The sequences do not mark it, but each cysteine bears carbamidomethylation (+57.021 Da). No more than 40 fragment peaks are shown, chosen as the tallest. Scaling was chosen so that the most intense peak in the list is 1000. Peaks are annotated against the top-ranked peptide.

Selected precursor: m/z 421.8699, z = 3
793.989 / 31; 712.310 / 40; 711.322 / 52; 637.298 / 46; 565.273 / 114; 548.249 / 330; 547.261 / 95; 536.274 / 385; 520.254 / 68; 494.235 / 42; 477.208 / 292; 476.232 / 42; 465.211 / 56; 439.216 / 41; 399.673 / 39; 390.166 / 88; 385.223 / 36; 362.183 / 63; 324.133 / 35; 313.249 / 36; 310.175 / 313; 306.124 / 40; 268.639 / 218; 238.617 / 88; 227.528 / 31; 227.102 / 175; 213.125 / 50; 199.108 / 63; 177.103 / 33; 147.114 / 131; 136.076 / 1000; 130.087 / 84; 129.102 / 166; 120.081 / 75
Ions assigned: 147.114 y(1), 310.175 y(2), 439.216 y(3), 536.274 y(4), 268.639 y(4) 2+, 494.235 b(4), 565.273 b(5), 129.102 y(1)-H2O, 130.087 y(1)-NH3, 362.183 b(3)-NH3, 476.232 b(4)-H2O, 477.208 b(4)-NH3, 238.617 b(4)-H2O 2+, 547.261 b(5)-H2O, 548.249 b(5)-NH3, 199.108 int PE-CO, 227.102 int PE, 390.166 int YPE, 136.076 Y immonium
Sequence: QLHDAYPEYK - secure
Elemental formula: C58H82N14O18 | Theoretical neutral mass: 1262.5932 Da | Error: -4.2 ppm | Backbone bonds with an ion: 6 of 9 | From protein: Alkaline phosphatase (AO090120000280, Q2U6D9) | Precursor neutral mass: 1262.588 Da | Stretches of unproven order: Q1-D4

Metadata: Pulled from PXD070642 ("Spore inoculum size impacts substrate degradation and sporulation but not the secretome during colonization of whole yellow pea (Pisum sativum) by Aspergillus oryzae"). The study's record names Lathyrus oleraceus and Aspergillus oryzae RIB40. The sample: material: aqueous extract of colonized pea; time: 7 days; medium: whole yellow pea (solid-state fermentation). Protease for the digest: trypsin. The mass spectrometer used for acquisition was Orbitrap Exploris 480.